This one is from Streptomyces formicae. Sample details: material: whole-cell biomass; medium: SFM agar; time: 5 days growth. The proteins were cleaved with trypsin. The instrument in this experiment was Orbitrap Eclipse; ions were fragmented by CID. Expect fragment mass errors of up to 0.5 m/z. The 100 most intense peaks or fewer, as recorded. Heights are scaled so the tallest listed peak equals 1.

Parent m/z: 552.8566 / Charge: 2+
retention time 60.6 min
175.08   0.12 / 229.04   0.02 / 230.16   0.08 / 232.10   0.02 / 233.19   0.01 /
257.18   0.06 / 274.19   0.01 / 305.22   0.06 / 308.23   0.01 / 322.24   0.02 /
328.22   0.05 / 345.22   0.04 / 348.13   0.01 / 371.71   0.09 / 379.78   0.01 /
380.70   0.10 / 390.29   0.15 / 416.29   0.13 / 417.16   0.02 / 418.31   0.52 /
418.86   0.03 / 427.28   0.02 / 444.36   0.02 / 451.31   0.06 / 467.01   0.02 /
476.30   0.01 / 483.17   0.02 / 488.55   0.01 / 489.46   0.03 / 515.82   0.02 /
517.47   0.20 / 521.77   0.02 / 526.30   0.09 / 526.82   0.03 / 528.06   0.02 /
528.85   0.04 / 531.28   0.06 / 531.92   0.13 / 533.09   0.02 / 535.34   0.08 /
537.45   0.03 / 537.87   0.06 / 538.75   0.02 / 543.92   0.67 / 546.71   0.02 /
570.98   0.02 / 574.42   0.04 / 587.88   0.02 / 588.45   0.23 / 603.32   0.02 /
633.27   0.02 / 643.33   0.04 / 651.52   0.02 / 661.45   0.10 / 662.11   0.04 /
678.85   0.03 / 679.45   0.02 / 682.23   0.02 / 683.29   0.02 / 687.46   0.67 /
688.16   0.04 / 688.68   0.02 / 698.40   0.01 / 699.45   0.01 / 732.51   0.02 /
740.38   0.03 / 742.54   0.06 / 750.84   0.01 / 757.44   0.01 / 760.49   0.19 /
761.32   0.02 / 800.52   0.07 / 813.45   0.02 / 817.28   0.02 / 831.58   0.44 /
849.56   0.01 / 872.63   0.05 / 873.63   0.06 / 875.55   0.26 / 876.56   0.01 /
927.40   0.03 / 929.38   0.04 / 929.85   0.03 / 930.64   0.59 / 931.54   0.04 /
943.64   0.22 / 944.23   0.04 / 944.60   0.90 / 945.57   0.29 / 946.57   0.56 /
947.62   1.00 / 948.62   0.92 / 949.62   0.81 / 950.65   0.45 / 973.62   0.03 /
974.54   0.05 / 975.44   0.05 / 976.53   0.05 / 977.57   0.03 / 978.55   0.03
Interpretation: [+304.2071]-IVGSVAVR
Posterior probability: 99%
Other possibilities: none close
Precursor error: -0.1 ppm | Stretches of unproven order: none
What each peak is:
y1: 175.08
y3: 345.22
y5: 531.28
y6: 588.45
y7: 687.46
b1: 418.31
b2: 517.47
b3: 574.42
b4: 661.45
b5: 760.49
b6: 831.58
b7: 930.64
y3-17: 328.22
b5-18: 742.54
a1: 390.29
a2: 489.46
precursor-18^2: 543.92
b5 13C: 761.32
b7 13C: 931.54